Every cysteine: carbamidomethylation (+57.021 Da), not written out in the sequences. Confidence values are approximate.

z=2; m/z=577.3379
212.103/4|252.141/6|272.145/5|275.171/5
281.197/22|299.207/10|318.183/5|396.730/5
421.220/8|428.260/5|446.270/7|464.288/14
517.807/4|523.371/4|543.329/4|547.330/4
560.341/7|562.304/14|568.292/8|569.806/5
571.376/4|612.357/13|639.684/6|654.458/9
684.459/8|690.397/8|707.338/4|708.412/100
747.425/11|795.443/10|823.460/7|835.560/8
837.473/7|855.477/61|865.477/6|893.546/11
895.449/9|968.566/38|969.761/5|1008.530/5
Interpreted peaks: 708.412 [y6]; 855.477 [y7]; 968.566 [y8]; 281.197 [b3-H2O]; 562.304 [int(PFGFL)]; 464.288 [y4]; 747.425 [b7]; 299.207 [b3]; 690.397 [b6]; 446.270 [b4]; 428.260 [b4-H2O]; 318.183 [int(GFL)]; 543.329 [b5]
Peptide call: GKLFPFGFLK (prob. 99%)
Molecular formula: C60H88N12O11
Mass error: -7.2 ppm
Explained intensity: 62%
Backbone bonds with an ion: 6 of 9
Protein: GTP cyclohydrolase (SAMN05444388_105167, A0A1M5NY42)
Residues whose order the peaks leave open: G1-K2, F8-K10

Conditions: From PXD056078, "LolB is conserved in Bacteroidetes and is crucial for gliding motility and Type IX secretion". Sample: Flavobacterium johnsoniae. Outer membrane fractions of Flavobacterium johnsoniae wild type and lolA1 or lolB1 deletion strains grown in rich CYE medium were compared by label-free proteomics. The aim was to see which outer membrane proteins and lipoproteins, especially gliding and Type IX secretion components, depend on LolA1 and LolB1. Protein digestion was performed with trypsin. Instrument for these spectra: timsTOF Pro.